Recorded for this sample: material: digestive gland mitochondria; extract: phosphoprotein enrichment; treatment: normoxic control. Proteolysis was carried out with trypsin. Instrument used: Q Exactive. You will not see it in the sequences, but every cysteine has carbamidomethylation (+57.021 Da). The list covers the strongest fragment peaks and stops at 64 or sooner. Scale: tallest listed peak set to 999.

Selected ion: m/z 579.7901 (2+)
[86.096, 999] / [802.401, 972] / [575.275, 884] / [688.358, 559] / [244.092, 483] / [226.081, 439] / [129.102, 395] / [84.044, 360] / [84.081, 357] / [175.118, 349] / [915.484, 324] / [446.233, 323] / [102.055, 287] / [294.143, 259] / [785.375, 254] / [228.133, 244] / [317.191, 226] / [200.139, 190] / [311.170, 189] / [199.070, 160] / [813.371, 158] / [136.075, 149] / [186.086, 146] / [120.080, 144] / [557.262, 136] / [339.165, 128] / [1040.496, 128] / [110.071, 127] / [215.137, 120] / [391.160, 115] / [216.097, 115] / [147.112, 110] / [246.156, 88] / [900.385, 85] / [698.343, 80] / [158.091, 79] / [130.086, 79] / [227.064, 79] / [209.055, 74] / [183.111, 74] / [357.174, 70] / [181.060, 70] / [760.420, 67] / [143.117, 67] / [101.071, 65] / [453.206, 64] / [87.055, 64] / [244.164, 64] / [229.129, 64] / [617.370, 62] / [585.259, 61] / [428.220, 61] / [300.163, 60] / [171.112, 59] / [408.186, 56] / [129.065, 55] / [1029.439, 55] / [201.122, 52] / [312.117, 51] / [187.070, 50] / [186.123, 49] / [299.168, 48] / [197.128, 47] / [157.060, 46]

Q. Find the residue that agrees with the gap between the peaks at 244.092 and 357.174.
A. Peak-to-peak difference 113.082; matches leucine or isoleucine (L/I), residue mass 113.084.

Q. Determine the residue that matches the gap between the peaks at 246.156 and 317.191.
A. The distance between the peaks is 71.035, which fits the residue mass of alanine (A), 71.037.

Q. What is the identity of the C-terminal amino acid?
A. Arginine, i.e. R.

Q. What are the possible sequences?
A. ENINIEEAAR
Estimated confidence: 99%

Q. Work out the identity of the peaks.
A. 86.096: Imm-L/I; 802.401: y7; 575.275: y5; 688.358: y6; 244.092: b2; 226.081: b2-H2O; 84.044: Imm-E-H2O; 175.118: y1; 915.484: y8; 446.233: y4; 102.055: a1; 785.375: y7-NH3; 228.133: internal NI; 317.191: y3; 200.139: internal NI-CO; 557.262: y5-H2O; 339.165: b3-H2O; 216.097: a2; 246.156: y2; 158.091: y1-NH3; 227.064: b2-NH3; 357.174: b3; 453.206: b4-H2O; 87.055: Imm-N; 229.129: y2-NH3; 428.220: y4-H2O; 300.163: y3-NH3

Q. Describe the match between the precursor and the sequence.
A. The error is -1.7 ppm relative to the theoretical m/z of 579.7911.

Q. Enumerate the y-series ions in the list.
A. y1, y2, y3, y4, y5, y6, y7 and y8.

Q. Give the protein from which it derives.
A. Ras-related protein Rab (MEDL_65765, A0A8S3VDL1), residues 164 to 173; number of other genes with the same peptide: 1.